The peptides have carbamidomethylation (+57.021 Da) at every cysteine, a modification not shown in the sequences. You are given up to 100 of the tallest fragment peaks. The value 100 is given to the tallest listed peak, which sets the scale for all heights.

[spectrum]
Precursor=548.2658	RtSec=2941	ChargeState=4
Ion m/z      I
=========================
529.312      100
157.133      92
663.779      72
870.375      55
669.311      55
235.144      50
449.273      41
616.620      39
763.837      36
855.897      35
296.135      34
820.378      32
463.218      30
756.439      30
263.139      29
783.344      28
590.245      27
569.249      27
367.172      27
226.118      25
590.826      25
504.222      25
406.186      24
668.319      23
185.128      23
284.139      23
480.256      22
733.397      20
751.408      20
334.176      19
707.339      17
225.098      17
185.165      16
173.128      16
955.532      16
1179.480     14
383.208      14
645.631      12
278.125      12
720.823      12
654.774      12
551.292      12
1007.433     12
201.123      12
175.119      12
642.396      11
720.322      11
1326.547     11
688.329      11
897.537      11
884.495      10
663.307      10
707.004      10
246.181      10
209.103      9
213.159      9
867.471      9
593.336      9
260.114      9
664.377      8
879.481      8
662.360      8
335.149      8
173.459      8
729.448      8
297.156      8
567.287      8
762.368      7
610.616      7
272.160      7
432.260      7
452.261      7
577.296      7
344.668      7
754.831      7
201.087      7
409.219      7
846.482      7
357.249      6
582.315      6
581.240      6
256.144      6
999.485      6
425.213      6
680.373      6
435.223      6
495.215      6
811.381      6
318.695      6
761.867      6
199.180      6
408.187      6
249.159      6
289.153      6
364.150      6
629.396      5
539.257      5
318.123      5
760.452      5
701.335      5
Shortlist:
  AIASHALSIFGDHSDVYACR (prob. 99%)
Modified residues: only the fixed ones
Monoisotopic mass: 2189.0324 Da
Mass error: +0.8 ppm
Intensity explained: 59%
Measured neutral mass: 2189.034 Da
Order not fixed by the main ion series: G11-D12
Fragment assignments: {"175.119": "y1", "335.149": "y2", "406.186": "y3", "569.249": "y4", "668.319": "y5", "783.344": "y6", "870.375": "y7", "1007.433": "y8", "504.222": "y8^2", "1179.480": "y10", "590.245": "y10^2", "1326.547": "y11", "663.779": "y11^2", "720.322": "y12^2", "763.837": "y13^2", "820.378": "y14^2", "855.897": "y15^2", "616.620": "y16^3", "645.631": "y17^3", "669.311": "y18^3", "707.004": "y19^3", "185.128": "b2", "480.256": "b5", "551.292": "b6", "664.377": "b7", "751.408": "b8", "761.867": "b15^2", "318.123": "y2-NH3", "495.215": "y8-H2O^2", "581.240": "y10-H2O^2", "654.774": "y11-H2O^2", "754.831": "y13-H2O^2", "811.381": "y14-H2O^2", "733.397": "b8-H2O", "846.482": "b9-H2O", "157.133": "a2", "452.261": "a5", "173.128": "int. LS-CO", "201.123": "int. LS", "209.103": "int. HA", "225.098": "int. SH", "272.160": "int. IAS", "278.125": "int. ASH-H2O", "296.135": "int. ASH", "367.172": "int. ASHA", "409.219": "int. IASH", "707.339": "y19^3 M+1", "720.823": "y12^2 M+1", "762.368": "b15^2 M+1"}
Looks chimeric with: VYAEPQAQNIPWVK/3 at m/z 548.29, with y2 246.181, b2 263.139, b3 334.176, y3 432.260, b4 463.218, y4 529.312, y5 642.396, b6 688.329, y6 756.439, y7 884.495, y8 955.532

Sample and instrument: Proteolysis: trypsin. Acquired on Orbitrap Fusion with HCD.